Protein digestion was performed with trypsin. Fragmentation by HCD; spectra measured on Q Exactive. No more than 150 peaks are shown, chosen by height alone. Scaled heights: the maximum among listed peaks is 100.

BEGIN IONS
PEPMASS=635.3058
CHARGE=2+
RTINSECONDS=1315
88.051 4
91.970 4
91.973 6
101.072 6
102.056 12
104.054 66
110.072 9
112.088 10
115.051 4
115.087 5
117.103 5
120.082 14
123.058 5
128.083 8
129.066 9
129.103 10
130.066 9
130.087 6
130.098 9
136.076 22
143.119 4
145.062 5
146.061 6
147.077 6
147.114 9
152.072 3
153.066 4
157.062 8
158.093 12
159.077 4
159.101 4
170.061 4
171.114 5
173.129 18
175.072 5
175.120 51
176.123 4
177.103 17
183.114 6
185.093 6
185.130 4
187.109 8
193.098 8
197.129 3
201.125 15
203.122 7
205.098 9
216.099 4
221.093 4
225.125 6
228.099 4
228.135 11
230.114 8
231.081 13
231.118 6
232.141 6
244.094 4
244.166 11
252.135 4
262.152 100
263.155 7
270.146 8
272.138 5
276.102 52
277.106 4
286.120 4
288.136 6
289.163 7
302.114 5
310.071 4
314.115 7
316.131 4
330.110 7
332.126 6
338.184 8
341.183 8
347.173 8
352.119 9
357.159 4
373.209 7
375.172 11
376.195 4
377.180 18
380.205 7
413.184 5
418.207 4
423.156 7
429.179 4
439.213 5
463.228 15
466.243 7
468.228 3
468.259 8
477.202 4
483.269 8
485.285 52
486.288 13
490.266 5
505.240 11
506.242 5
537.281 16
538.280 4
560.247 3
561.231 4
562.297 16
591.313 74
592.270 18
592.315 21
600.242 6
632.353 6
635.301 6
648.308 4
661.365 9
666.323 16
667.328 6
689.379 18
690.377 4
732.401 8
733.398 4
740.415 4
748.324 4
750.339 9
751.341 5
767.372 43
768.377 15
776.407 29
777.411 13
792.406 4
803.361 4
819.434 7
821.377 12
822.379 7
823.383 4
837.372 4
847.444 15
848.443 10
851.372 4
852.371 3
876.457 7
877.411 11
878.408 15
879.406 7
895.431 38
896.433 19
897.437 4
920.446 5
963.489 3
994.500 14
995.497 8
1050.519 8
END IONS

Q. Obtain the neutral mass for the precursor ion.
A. Multiplying (m/z − 1.00728) by 2 gives a neutral mass of 1268.597 Da.

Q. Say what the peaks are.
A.
175.120	y1
338.184	y2
466.243	y3
537.281	y4
666.323	y5
767.372	y6
895.431	y7
994.500	y8
145.062	b2
276.102	b3
375.172	b4
158.093	y1-NH3
648.308	y5-H2O
750.339	y6-NH3
878.408	y7-NH3
439.213	y7-H2O^2
357.159	b4-H2O
635.301	precursor^2
288.136	int. GMV
101.072	imm. Q
102.056	imm. E
104.054	imm. M
112.088	imm. R-NH3
136.076	imm. Y
176.123	y1+i
277.106	b3+i
538.280	y4+i
667.328	y5+i
751.341	y6-NH3+i
768.377	y6+i
879.406	y7-NH3+i
896.433	y7+i
897.437	y7+2i
995.497	y8+i

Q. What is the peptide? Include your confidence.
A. SGMVQTEAQYR
P(correct): 99%

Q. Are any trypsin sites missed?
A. None.

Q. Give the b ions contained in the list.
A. b2, b3 and b4.